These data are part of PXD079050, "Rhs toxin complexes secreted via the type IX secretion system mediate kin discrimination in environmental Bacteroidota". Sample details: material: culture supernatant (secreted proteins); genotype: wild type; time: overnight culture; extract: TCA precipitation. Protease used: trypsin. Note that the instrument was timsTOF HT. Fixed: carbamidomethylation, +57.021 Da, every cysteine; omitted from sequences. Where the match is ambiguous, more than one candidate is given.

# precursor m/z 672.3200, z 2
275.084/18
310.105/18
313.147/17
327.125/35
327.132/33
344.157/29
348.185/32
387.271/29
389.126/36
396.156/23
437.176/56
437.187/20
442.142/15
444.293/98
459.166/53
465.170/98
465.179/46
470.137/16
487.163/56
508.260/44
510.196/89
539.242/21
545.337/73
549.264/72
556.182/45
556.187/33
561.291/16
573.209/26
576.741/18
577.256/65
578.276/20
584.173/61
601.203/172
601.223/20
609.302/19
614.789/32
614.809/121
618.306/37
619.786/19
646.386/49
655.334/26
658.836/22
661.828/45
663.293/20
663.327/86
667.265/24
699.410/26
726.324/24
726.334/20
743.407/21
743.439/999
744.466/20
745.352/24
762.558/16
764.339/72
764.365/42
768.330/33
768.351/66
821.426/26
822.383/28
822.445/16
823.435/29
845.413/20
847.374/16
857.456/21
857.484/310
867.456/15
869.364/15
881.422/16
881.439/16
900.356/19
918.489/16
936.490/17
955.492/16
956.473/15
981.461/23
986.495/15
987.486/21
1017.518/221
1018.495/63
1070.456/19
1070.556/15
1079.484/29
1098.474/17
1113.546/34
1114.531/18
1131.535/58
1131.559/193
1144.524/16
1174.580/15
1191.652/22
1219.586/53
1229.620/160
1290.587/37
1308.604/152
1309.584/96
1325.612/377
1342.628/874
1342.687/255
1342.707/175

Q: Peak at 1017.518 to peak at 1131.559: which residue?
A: It works out to 114.041, which fits asparagine (N) (residue mass 114.043).

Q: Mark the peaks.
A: {"b3-17": 310.11, "b3": 327.13, "y3": 387.27, "NCN internal": 389.13, "y4": 444.29, "a4": 459.17, "b4-17": 470.14, "b4": 487.16, "y5": 545.34, "a5": 573.21, "b5-17": 584.17, "b5": 601.20, "y11(2+)": 614.81, "y6": 646.39, "y7": 743.44, "y8": 857.48, "b8": 900.36, "y9": 1017.52, "b10": 1070.46, "y10-18": 1113.55, "y10-17": 1114.53, "y10": 1131.56}

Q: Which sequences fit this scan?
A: DPNCNPTTGIVR
Reliability: 99%
Could also be: n/a

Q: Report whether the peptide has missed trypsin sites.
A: No.

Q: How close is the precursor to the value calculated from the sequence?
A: The computed m/z is 672.3223; the error is therefore -3.3 ppm.